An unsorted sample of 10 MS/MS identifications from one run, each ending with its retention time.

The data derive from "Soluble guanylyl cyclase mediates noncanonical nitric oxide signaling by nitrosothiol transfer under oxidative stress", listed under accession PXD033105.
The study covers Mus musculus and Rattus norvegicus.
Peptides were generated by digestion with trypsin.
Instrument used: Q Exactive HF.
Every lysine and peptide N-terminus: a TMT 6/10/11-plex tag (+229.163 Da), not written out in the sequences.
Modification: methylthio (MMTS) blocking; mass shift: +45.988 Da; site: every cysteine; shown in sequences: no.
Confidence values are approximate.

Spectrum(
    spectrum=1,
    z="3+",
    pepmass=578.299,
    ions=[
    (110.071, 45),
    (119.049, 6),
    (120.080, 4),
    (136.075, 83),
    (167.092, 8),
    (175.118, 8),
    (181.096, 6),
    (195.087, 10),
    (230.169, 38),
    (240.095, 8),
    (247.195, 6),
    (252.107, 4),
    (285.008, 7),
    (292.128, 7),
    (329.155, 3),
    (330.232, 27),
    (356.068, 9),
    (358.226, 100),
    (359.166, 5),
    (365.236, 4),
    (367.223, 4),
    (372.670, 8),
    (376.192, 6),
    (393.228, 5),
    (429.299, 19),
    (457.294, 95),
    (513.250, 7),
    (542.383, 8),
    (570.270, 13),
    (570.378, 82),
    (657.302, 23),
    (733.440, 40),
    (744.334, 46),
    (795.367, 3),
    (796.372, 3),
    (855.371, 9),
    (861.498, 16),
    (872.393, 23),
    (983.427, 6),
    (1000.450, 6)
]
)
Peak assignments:
| m/z | ion |
|---|---|
| 358.226 | b(1)+ |
| 457.294 | b(2)+ |
| 136.075 | imm(Y) |
| 570.378 | b(3)+ |
| 744.334 | y(7)+ |
| 110.071 | imm(H) |
| 733.440 | b(4)+ |
| 230.169 | tag ion |
| 330.232 | a(1)+ |
| 657.302 | y(6)+ |
| 872.393 | y(8)+ |
| 429.299 | a(2)+ |
| 861.498 | b(5)+ |
| 570.270 | y(5)+ |
| 195.087 | int GH |
| 855.371 | y(8)-NH3+ |
| 175.118 | y(1)+ |
| 167.092 | int GH-CO |
| 372.670 | y(7)++ |
| 542.383 | a(3)+ |
| 513.250 | y(4)+ |
| 292.128 | int YQ |
| 376.192 | y(3)+ |
| 983.427 | y(9)-NH3+ |
| 1000.450 | y(9)+ |
| 359.166 | y(3)-NH3+ |
| 252.107 | int HN |
| 329.155 | y(6)++ |
Peptide call: QVLYQQSSGHNSR (near certain)
Recorded at 52.9 min

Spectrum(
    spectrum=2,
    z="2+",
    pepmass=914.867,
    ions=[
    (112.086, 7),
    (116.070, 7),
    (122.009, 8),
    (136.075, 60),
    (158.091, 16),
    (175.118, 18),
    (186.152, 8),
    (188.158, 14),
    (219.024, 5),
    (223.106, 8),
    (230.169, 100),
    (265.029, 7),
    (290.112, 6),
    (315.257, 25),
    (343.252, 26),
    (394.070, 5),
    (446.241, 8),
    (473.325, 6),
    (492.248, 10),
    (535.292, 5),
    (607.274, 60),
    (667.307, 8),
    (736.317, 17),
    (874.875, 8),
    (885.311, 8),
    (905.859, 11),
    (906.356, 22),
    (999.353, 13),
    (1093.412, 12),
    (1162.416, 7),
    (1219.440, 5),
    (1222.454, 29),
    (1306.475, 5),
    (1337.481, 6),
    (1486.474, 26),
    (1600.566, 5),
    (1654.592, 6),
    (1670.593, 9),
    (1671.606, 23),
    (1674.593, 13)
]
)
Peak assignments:
| m/z | ion |
|---|---|
| 230.169 | tag ion |
| 136.075 | imm(Y) |
| 607.274 | b(3)+ |
| 1222.454 | y(10)+ |
| 343.252 | b(1)+ |
| 1486.474 | y(12)+ |
| 315.257 | a(1)+ |
| 906.356 | precursor-NH3++ |
| 175.118 | y(1)+ |
| 736.317 | b(4)+ |
| 158.091 | y(1)-NH3+ |
| 999.353 | b(6)+ |
| 1093.412 | y(9)+ |
| 905.859 | precursor-H2O++ |
| 492.248 | b(2)+ |
| 667.307 | y(6)+ |
| 885.311 | b(5)+ |
| 1162.416 | b(7)+ |
| 265.029 | int CD |
| 112.086 | imm(R-NH3) |
| 1337.481 | y(11)+ |
| 1306.475 | b(9)+ |
| 1219.440 | b(8)+ |
| 394.070 | int CDE |
Peptide call: ICDECNYGSYQGR (near certain)
Recorded at 164.7 min

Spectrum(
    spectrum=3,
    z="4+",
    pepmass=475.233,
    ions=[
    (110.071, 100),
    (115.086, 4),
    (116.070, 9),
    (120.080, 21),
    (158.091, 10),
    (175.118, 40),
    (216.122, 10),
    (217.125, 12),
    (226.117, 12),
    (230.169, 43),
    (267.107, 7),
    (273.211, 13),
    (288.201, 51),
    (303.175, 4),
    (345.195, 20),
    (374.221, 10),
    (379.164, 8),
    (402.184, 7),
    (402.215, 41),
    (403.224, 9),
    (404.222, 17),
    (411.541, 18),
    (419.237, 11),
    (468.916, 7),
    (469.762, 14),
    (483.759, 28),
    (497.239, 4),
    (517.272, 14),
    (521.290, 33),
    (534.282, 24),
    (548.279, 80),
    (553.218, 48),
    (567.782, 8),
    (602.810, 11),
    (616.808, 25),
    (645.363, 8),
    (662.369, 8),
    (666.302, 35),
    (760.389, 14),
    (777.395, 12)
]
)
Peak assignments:
| m/z | ion |
|---|---|
| 110.071 | imm(H) |
| 548.279 | b(5)++ |
| 553.218 | y(4)+ |
| 230.169 | tag ion |
| 175.118 | y(1)+ |
| 666.302 | y(5)+ |
| 483.759 | b(4)++ |
| 616.808 | b(6)++ |
| 411.541 | b(6)+++ |
| 404.222 | y(3)+ |
| 419.237 | b(3)++ |
| 158.091 | y(1)-NH3+ |
| 379.164 | b(1)+ |
| 402.184 | y(6)++ |
| 267.107 | int EH |
| 303.175 | y(2)+ |
Peptide call: CTKEEHLCTQR (near certain)
Recorded at 95.5 min

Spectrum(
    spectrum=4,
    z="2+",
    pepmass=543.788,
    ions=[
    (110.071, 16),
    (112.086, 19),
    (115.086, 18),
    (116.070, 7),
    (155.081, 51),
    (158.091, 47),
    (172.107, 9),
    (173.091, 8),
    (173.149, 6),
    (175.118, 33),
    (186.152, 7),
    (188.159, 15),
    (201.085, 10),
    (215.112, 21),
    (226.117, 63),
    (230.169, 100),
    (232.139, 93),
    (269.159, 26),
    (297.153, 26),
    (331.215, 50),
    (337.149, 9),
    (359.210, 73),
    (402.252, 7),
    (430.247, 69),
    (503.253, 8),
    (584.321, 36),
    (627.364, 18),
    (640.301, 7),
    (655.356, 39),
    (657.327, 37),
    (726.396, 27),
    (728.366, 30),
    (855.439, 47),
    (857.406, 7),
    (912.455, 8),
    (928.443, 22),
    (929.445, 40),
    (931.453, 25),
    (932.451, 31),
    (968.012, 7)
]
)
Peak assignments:
| m/z | ion |
|---|---|
| 230.169 | tag ion |
| 232.139 | y(2)+ |
| 359.210 | b(1)+ |
| 430.247 | b(2)+ |
| 226.117 | int APG |
| 155.081 | int PG |
| 331.215 | a(1)+ |
| 158.091 | y(1)-NH3+ |
| 855.439 | b(7)+ |
| 655.356 | b(5)+ |
| 657.327 | y(7)+ |
| 584.321 | b(4)+ |
| 175.118 | y(1)+ |
| 728.366 | y(8)+ |
| 726.396 | b(6)+ |
| 297.153 | int APGA |
| 215.112 | y(2)-NH3+ |
| 112.086 | imm(R-NH3) |
| 627.364 | a(5)+ |
| 201.085 | int AE |
| 173.091 | int AE-CO |
| 503.253 | y(5)+ |
| 912.455 | b(8)+ |
| 402.252 | a(2)+ |
| 640.301 | y(7)-NH3+ |
Peptide call: EAPGAAEGR (near certain)
Recorded at 40.7 min

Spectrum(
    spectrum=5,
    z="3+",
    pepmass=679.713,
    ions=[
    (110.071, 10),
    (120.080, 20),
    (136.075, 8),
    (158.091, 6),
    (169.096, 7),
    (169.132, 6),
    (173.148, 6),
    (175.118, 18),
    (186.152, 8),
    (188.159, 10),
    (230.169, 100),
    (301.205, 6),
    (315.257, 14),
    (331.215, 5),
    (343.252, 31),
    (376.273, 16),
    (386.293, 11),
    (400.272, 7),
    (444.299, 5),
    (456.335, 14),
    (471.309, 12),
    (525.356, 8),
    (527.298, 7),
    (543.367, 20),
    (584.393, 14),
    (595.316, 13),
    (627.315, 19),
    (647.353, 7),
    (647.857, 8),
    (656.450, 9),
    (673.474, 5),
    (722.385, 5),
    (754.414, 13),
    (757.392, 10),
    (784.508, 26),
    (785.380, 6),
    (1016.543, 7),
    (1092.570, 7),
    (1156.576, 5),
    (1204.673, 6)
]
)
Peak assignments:
| m/z | ion |
|---|---|
| 230.169 | tag ion |
| 343.252 | b(1)+ |
| 784.508 | b(5)+ |
| 543.367 | b(3)+ |
| 627.315 | y(12)++ |
| 175.118 | y(1)+ |
| 456.335 | b(2)+ |
| 315.257 | a(1)+ |
| 754.414 | y(7)+ |
| 595.316 | y(12)-CH4SO++ |
| 656.450 | b(4)+ |
| 525.356 | b(3)-H2O+ |
| 1092.570 | y(11)-CH4SO+ |
| 158.091 | y(1)-NH3+ |
| 1156.576 | y(11)+ |
Peptide call: LLSLQPPGM[Oxidation]TPVSQAPR (near certain)
Recorded at 159.6 min

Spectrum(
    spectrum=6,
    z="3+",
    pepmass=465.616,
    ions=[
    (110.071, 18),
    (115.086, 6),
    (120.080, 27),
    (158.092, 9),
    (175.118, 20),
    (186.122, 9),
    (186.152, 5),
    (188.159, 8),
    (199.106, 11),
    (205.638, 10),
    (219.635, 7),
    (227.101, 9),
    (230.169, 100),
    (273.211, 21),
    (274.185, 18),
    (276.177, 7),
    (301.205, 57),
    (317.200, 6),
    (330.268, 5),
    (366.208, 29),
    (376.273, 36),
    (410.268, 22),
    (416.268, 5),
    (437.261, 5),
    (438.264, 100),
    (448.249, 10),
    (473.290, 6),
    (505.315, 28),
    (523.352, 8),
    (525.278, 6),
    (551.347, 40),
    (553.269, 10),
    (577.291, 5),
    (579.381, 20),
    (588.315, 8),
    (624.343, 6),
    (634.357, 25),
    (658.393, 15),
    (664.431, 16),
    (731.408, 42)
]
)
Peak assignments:
| m/z | ion |
|---|---|
| 438.264 | b(2)+ |
| 230.169 | tag ion |
| 301.205 | b(1)+ |
| 731.408 | y(4)+ |
| 551.347 | b(3)+ |
| 376.273 | y(1)+ |
| 366.208 | y(4)++ |
| 505.315 | y(2)+ |
| 634.357 | y(3)+ |
| 410.268 | a(2)+ |
| 273.211 | a(1)+ |
| 110.071 | imm(H) |
| 664.431 | b(4)+ |
| 199.106 | int PE-CO |
| 227.101 | int PE |
| 523.352 | a(3)+ |
| 219.635 | b(2)++ |
| 276.177 | b(3)++ |
Peptide call: AHILPEEK (near certain)
Recorded at 90.3 min

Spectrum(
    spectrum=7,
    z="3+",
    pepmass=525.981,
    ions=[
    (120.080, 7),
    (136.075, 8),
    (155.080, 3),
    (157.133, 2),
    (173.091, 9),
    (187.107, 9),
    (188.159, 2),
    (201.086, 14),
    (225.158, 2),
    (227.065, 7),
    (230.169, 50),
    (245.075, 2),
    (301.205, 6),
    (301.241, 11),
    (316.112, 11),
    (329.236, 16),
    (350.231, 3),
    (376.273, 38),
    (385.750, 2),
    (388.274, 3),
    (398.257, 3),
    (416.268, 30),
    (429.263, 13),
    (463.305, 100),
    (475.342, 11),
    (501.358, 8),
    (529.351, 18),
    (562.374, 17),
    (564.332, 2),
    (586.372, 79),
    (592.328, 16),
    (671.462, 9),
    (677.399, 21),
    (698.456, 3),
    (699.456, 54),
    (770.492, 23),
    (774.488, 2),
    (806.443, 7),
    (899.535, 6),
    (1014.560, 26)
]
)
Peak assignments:
| m/z | ion |
|---|---|
| 463.305 | y(2)+ |
| 586.372 | b(4)+ |
| 699.456 | b(5)+ |
| 230.169 | tag ion |
| 376.273 | y(1)+ |
| 416.268 | b(2)+ |
| 1014.560 | b(8)+ |
| 770.492 | b(6)+ |
| 677.399 | y(4)+ |
| 529.351 | b(3)+ |
| 562.374 | y(3)+ |
| 329.236 | b(1)+ |
| 201.086 | int AE |
| 301.241 | a(1)+ |
| 316.112 | int AED |
| 671.462 | a(5)+ |
| 173.091 | int AE-CO |
| 187.107 | int VS |
| 501.358 | a(3)+ |
| 806.443 | y(5)+ |
| 227.065 | int ED-H2O |
| 899.535 | b(7)+ |
| 388.274 | a(2)+ |
| 398.257 | b(2)-H2O+ |
| 245.075 | int ED |
Peptide call: VSLGLAEDVSK (near certain)
Recorded at 153.2 min

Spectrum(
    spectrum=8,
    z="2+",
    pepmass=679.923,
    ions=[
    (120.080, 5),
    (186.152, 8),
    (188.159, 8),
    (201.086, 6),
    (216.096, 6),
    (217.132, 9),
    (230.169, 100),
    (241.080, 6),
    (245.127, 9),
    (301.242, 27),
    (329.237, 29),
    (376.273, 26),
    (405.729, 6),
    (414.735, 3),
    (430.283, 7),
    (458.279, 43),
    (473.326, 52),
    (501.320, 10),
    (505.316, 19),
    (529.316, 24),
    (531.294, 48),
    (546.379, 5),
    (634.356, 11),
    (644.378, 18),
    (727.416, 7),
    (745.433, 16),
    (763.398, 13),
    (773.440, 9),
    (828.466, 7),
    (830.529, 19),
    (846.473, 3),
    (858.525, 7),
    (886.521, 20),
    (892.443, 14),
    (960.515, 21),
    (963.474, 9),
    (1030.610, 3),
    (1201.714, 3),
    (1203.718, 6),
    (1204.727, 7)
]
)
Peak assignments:
| m/z | ion |
|---|---|
| 230.169 | tag ion |
| 473.326 | y(2)+ |
| 458.279 | b(2)+ |
| 329.237 | b(1)+ |
| 301.242 | a(1)+ |
| 376.273 | y(1)+ |
| 529.316 | b(3)+ |
| 886.521 | b(6)+ |
| 830.529 | y(5)+ |
| 501.320 | a(3)+ |
| 245.127 | int PF |
| 773.440 | b(5)+ |
| 217.132 | int PF-CO |
| 430.283 | a(2)+ |
| 858.525 | a(6)+ |
| 201.086 | int EA |
| 120.080 | imm(F) |
| 1030.610 | y(7)+ |
Peptide call: VEAPFIPK (near certain)
Recorded at 152.0 min

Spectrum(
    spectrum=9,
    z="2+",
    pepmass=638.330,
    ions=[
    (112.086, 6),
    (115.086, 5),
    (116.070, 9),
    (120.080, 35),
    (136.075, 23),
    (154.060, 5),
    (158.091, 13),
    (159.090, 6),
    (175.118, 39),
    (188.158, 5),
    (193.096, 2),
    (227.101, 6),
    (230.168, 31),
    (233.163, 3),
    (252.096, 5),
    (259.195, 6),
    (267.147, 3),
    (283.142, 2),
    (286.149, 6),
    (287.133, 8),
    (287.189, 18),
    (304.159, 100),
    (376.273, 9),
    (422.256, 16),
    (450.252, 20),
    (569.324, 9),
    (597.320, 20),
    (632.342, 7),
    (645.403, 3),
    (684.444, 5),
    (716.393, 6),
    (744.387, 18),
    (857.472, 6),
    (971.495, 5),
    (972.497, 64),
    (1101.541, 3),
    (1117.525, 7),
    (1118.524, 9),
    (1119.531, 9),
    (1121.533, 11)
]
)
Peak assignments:
| m/z | ion |
|---|---|
| 304.159 | y(2)+ |
| 972.497 | b(6)+ |
| 175.118 | y(1)+ |
| 120.080 | imm(F) |
| 230.168 | tag ion |
| 136.075 | imm(Y) |
| 597.320 | b(3)+ |
| 450.252 | b(2)+ |
| 287.189 | b(1)+ |
| 744.387 | b(4)+ |
| 422.256 | a(2)+ |
| 158.091 | y(1)-NH3+ |
| 569.324 | a(3)+ |
| 287.133 | y(2)-NH3+ |
| 857.472 | b(5)+ |
| 716.393 | a(4)+ |
| 286.149 | y(2)-H2O+ |
| 259.195 | a(1)+ |
| 112.086 | imm(R-NH3) |
| 1101.541 | b(7)+ |
Peptide call: GYFFLDER (near certain)
Recorded at 164.1 min

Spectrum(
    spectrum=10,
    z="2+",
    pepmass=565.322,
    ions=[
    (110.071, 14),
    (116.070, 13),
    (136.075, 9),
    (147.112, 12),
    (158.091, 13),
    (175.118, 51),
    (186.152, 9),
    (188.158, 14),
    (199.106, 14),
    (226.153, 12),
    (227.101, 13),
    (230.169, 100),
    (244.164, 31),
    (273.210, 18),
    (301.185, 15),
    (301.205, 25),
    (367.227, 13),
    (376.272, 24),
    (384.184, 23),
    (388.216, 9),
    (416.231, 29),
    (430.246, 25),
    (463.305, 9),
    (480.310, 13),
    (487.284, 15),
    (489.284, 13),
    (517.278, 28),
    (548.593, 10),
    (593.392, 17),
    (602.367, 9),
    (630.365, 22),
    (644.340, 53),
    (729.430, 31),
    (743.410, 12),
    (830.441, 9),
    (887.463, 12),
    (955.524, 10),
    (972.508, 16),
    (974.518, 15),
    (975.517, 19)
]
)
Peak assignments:
| m/z | ion |
|---|---|
| 230.169 | tag ion |
| 175.118 | y(1)+ |
| 729.430 | b(5)+ |
| 517.278 | b(3)+ |
| 301.205 | b(1)+ |
| 430.246 | b(2)+ |
| 384.184 | y(3)-NH3+ |
| 630.365 | b(4)+ |
| 273.210 | a(1)+ |
| 158.091 | y(1)-NH3+ |
| 489.284 | a(3)+ |
| 955.524 | b(7)+ |
| 602.367 | a(4)+ |
Peptide call: AESIVPER (near certain)
Recorded at 87.3 min